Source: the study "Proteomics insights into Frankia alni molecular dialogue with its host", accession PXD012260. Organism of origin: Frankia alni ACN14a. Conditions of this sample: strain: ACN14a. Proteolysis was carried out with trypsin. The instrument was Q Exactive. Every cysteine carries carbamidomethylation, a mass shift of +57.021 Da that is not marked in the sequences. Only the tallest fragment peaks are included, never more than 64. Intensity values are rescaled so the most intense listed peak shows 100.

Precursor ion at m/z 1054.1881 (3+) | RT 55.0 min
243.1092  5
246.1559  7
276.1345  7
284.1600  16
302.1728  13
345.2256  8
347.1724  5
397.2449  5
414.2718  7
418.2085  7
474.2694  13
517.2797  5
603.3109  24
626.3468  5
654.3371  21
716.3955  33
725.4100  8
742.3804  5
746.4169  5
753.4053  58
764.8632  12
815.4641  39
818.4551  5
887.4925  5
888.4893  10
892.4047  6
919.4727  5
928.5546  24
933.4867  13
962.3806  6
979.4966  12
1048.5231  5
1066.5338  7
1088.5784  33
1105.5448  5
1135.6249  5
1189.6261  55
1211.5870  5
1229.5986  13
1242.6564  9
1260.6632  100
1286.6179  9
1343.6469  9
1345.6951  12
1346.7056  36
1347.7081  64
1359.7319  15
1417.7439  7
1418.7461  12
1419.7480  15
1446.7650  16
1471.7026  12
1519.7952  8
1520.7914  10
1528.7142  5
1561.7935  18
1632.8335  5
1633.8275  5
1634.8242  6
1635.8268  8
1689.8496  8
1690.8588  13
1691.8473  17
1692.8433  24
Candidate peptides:
  AGFAAVHVPESYGGQGADSVATCIVIEEVAR - 0.99
Modifications: only the fixed ones
Elemental formula: C137H214N38O46S
Calculated mass: 3159.5295 Da
Precursor error: +4.1 ppm
Share of listed intensity explained: 67%
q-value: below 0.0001
Protein match: Probable acyl-CoA dehydrogenase fadE25 (FRAAL1982, Q0RPA1)
Location: 53-83
Taxon: Frankia alni
Order not fixed by the main ion series: A1-F3, P9-E10, A30-R31
Interpreted peaks:
ion	m/z
internal-GGQ	243.1092
y2	246.1559
b3	276.1345
y3	345.2256
b4	347.1724
b5	418.2085
y4	474.2694
b6	517.2797
y5	603.3109
a7	626.3468
b7	654.3371
y6	716.3955
a8	725.4100
b8	753.4053
b16^2	764.8632
y7	815.4641
b19-H2O^2	892.4047
y8	928.5546
b10	979.4966
b11	1066.5338
y9	1088.5784
y10	1189.6261
b12-H2O	1211.5870
b12	1229.5986
y11-H2O	1242.6564
y11	1260.6632
b13	1286.6179
b14	1343.6469
y12	1359.7319
y13	1446.7650
b15	1471.7026
b16	1528.7142
y14	1561.7935
y15	1632.8335
y15 M+1	1633.8275
y15 M+2	1634.8242
y15 M+3	1635.8268
y16	1689.8496
y16 M+1	1690.8588